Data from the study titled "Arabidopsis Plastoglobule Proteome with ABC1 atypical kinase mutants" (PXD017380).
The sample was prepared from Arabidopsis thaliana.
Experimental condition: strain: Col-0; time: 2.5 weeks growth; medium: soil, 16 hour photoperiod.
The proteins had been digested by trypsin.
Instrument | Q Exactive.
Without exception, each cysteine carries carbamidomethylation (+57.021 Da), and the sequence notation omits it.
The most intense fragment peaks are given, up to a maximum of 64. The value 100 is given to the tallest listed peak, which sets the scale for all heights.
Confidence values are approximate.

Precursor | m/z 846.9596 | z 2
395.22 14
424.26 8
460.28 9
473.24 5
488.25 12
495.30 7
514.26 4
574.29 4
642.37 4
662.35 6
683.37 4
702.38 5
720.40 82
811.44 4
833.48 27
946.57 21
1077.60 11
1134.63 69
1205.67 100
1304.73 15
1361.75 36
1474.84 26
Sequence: AM(+15.99)LGVAGMLLPEVFTK (0.99)
Modified residues: oxidation on M2
Intensity explained: 93%
Cleavages seen: 11 of 15
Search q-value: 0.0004
Protein's organism: Arabidopsis thaliana
Observed mass: 1691.905 Da
Peptide ends: one end was not made by the enzyme
Order not shown by the fragments: P11-V13, F14-K16
Matched peaks:
* 395.22 = y_3
* 424.26 = b_5-CH4SO
* 473.24 = internal PEVF
* 488.25 = b_5
* 574.29 = internal PEVFT
* 702.38 = y_6-H2O
* 720.40 = y_6
* 811.44 = y_15^2
* 833.48 = y_7
* 946.57 = y_8
* 1077.60 = y_9
* 1134.63 = y_10
* 1205.67 = y_11
* 1304.73 = y_12
* 1361.75 = y_13
* 1474.84 = y_14